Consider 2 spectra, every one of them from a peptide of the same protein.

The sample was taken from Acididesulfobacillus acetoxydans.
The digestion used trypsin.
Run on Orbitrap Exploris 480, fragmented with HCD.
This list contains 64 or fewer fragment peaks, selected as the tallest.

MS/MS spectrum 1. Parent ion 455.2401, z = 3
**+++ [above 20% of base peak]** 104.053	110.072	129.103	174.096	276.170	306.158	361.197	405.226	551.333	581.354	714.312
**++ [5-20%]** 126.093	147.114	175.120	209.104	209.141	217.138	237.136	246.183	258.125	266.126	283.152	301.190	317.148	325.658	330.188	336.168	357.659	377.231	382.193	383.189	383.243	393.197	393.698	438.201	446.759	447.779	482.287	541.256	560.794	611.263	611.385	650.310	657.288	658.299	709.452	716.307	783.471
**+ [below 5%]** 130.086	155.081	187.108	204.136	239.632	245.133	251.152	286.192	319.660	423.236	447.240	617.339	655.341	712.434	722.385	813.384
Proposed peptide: MIHQM[+15.9949]GVPAHVK 98%
Annotation: Imm-M 104.05, Imm-H 110.07, y1-H2O 129.10, y1-NH3 130.09, y1 147.11, a2 217.14, b2 245.13, y2 246.18, y5++ 276.17, int PAH 306.16, b6++ 357.66, b3 382.19, y3 383.24, int VPAH 405.23, y5 551.33, b6-CH4SO 650.31, b5 657.29, b6 714.31, b7 813.38

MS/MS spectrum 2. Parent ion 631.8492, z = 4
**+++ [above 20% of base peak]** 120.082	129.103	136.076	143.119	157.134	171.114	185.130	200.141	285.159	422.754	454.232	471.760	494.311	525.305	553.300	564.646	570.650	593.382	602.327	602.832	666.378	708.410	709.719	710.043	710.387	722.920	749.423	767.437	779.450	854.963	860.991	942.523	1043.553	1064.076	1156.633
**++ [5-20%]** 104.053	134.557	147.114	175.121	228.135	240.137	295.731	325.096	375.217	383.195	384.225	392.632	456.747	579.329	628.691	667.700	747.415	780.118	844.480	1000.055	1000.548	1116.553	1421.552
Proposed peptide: AVNLGADYYILKPFDLETLGRR 99%
Annotation: Imm-F 120.08, Imm-Y 136.08, a2 143.12, b2 171.11, y1 175.12, int NL-CO 200.14, int NL 228.14, b3 285.16, int VNLG 384.23, y7++ 422.75, y8-NH3++ 471.76, y10++ 602.33, y10++ isotope 602.83, y15+++ 628.69, y11++ 666.38, y18+++ 709.72, y12++ 722.92, y19+++ 747.42, y13++ 779.45, y14++ 860.99, y15++ 942.52, y16++ 1000.06, y16++ isotope 1000.55, y18++ 1064.08
Apparently also in the isolation window: ALPGVEAVLTYADVPHLK, 3+, precursor 631.69. Ions: y1 147.11, b2 185.13, y4 494.31, y5 593.38, y6 708.41, y9 1043.55

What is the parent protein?
Stage 0 sporulation protein A homolog (DEACI_2527, A0A8S0Y3I4).

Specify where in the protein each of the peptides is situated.
AVNLGADYYILKPFDLETLGRR (95-116), MIHQMGVPAHVK (167-178).

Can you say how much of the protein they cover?
A total of 34 of 274 residues (12%).